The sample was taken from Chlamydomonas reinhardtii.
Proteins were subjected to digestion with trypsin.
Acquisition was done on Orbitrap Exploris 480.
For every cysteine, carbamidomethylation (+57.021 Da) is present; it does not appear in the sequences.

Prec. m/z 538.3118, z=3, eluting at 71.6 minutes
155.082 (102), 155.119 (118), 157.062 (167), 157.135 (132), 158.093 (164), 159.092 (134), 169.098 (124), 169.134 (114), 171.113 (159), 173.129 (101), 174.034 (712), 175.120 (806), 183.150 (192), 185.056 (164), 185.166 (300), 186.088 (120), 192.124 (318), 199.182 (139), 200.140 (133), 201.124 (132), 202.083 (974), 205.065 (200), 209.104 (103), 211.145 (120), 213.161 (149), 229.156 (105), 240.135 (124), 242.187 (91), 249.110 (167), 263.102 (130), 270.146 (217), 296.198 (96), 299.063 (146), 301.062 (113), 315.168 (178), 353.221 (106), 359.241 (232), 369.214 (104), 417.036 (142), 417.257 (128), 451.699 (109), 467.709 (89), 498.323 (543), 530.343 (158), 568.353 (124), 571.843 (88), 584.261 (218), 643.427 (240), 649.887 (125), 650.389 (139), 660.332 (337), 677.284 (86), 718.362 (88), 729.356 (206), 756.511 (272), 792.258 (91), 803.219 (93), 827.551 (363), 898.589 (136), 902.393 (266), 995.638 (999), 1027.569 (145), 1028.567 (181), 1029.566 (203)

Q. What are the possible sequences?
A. {"SNIVGM(ox)PAALLLNKR": "99%"}

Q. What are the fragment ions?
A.
- y1-NH3, 158.093
- PA internal, 169.098
- y1, 175.120
- b2-NH3, 185.056
- IV-CO internal, 185.166
- b2, 202.083
- GM(ox) internal, 205.065
- IV internal, 213.161
- PAA internal, 240.135
- b3, 315.168
- PAAL internal, 353.221
- y3, 417.257
- y9²⁺, 498.323
- y4, 530.343
- y10²⁺, 571.843
- y5, 643.427
- y12²⁺, 649.887
- y12²⁺ 13C, 650.389
- y6, 756.511
- y7, 827.551
- y8, 898.589
- y9, 995.638